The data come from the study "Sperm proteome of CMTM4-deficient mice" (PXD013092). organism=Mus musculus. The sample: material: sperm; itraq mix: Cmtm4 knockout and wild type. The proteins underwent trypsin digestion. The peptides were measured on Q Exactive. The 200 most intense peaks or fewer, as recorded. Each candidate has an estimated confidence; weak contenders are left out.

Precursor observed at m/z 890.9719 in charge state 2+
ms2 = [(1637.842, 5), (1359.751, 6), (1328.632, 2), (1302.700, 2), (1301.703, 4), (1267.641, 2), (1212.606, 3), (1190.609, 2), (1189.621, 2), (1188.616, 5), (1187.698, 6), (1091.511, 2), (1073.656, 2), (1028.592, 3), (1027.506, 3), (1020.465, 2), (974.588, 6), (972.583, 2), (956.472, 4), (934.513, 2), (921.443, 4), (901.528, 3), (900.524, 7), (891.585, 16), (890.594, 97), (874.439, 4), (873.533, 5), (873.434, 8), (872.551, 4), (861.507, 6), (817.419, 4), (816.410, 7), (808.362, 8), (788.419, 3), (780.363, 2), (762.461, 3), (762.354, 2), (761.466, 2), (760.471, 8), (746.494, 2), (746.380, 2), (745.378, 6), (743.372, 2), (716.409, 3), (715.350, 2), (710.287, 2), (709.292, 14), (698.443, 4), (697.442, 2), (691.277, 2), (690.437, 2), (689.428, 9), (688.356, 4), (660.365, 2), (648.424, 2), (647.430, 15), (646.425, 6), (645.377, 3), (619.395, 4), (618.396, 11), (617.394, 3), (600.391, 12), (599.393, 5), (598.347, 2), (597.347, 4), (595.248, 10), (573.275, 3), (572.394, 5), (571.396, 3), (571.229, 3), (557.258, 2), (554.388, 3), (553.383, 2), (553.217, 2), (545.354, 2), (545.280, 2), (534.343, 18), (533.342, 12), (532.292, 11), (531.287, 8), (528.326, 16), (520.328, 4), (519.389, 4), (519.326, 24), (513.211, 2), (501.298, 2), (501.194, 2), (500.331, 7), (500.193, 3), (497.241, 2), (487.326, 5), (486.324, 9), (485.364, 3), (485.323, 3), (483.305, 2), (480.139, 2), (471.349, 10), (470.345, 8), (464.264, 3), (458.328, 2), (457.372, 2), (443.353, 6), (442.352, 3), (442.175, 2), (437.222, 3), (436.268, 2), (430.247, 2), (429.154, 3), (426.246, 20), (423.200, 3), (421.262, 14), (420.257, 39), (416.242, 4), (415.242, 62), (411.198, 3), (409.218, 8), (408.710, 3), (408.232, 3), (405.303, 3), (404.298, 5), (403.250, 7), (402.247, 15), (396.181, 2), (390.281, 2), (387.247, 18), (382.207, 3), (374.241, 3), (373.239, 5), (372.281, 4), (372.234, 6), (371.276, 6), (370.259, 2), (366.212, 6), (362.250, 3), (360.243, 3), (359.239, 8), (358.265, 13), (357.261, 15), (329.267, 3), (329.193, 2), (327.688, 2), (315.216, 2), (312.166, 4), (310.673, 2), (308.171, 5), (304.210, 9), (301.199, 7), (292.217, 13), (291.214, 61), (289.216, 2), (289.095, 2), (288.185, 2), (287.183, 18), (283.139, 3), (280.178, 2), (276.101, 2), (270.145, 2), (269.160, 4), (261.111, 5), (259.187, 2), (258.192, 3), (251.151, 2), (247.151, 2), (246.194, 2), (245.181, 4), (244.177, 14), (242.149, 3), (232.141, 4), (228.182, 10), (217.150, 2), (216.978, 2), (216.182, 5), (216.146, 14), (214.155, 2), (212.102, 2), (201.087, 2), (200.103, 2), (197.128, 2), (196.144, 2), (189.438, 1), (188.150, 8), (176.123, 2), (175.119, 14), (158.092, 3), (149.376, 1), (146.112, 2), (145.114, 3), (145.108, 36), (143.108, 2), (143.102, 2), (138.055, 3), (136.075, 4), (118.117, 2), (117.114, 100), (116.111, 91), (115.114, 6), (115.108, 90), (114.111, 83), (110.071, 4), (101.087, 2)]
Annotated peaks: 114.111 [reporter ion], 115.108 [reporter ion], 115.114 [reporter ion], 116.111 [reporter ion], 117.114 [reporter ion], 118.117 [reporter ion iso1], 136.075 [immonium Y], 145.108 [whole tag], 146.112 [whole tag iso1], 158.092 [y1-NH3+], 175.119 [y1+], 176.123 [y1+ iso1], 232.141 [y2+], 280.178 [a1+], 308.171 [b1+], 312.166 [y3-NH3+], 329.193 [y3+], 408.232 [y4-H2O+], 409.218 [y4-NH3+], 426.246 [y4+], 691.277 [b5-NH3+], 698.443 [y5+], 861.507 [y6+], 974.588 [y7+], 1073.656 [y8+], 1187.698 [y9+], 1359.751 [y11+]
Proposed peptide: [iTRAQ4plex]-YNGDNVIYK[iTRAQ4plex]PPGR
Assignment confidence: highly likely, 90%
Modifications: an iTRAQ 4-plex tag on the N-terminus and an iTRAQ 4-plex tag on K9 | Elemental formula: C75[13C]6H125N21[15N]2O22 | Error: -12.3 ppm | Intensity explained: 33% | Backbone bonds with an ion: 11 of 12 | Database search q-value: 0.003 | Observed mass: 1779.929 Da | Order not fixed by the main ion series: G3-D4
Likely co-fragmented peptide: [iTRAQ4plex]-AAQLC[Carbamidomethyl]GAGM[Oxidation]AAVVEK[iTRAQ4plex], 2+, precursor 890.47. Ions: 287.183 [b2+], 291.214 [y1+], 415.242 [b3+], 420.257 [y2+], 519.326 [y3+], 528.326 [b4+], 618.396 [y4+], 688.356 [b5+], 689.428 [y5+], 745.378 [b6+], 760.471 [y6+], 816.410 [b7+], 873.434 [b8+], 1091.511 [b10+]